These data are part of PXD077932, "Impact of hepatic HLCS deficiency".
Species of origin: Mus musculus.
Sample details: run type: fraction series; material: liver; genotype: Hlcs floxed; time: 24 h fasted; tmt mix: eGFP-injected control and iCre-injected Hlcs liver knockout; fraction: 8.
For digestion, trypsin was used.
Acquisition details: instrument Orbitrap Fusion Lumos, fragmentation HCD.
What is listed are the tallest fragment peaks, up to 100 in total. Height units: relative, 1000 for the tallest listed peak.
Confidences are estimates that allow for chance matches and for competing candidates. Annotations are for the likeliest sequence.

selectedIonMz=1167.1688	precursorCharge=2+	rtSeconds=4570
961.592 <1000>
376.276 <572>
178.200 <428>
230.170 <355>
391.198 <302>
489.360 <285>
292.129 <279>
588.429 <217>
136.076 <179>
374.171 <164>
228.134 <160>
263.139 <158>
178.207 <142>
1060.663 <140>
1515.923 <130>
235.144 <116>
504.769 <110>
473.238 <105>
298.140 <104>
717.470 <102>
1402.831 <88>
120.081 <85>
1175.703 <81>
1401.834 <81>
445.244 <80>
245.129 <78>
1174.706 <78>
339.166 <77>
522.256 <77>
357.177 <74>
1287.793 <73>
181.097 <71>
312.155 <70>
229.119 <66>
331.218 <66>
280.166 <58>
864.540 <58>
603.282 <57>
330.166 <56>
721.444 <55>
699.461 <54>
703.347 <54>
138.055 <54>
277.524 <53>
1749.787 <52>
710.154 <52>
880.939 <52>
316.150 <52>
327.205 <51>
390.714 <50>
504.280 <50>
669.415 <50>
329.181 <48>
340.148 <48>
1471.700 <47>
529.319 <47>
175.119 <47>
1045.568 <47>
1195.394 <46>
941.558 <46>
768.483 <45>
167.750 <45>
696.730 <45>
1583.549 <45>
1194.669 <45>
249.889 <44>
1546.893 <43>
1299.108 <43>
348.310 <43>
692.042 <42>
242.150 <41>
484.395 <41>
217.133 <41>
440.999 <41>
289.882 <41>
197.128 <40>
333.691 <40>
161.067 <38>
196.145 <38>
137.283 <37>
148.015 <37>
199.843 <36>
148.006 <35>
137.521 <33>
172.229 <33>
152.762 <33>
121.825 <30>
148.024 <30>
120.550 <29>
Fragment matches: y1 376.276 | y2 489.360 | y3 588.429 | y4 717.470 | y5 864.540 | y6 961.592 | y7 1060.663 | y8 1174.706 | y9 1287.793 | y10 1401.834 | b2 263.139 | b3 391.198 | b4 504.280 | y4-18 699.461 | b2-18 245.129 | b3-17 374.171 | a2 235.144 | internal-VP 197.128 | internal-IN 228.134 | internal-ID 229.119 | internal-QI 242.150 | internal-YQ 292.129 | internal-DTV-18 298.140 | internal-IDT-18 312.155 | internal-DTV 316.150 | internal-VIN 327.205 | internal-IDT 330.166 | internal-QID 357.177 | internal-VPFE 473.238 | Imm-F 120.081 | Imm-Y 136.076 | whole tag 230.170 | y8 isotope 1175.703 | y10 isotope 1402.831
Sequences that fit: {"VYQIDTVINLNVPFEVIK(tmt)": 0.99}
Monoisotopic mass: 2332.3245 Da
Share of listed intensity explained: 63%
Source protein: GTP:AMP phosphotransferase AK3, mitochondrial (Ak3, Q9WTP7)
Protein's organism: Mus musculus
Stretches of unproven order: V1-Y2, D5-I8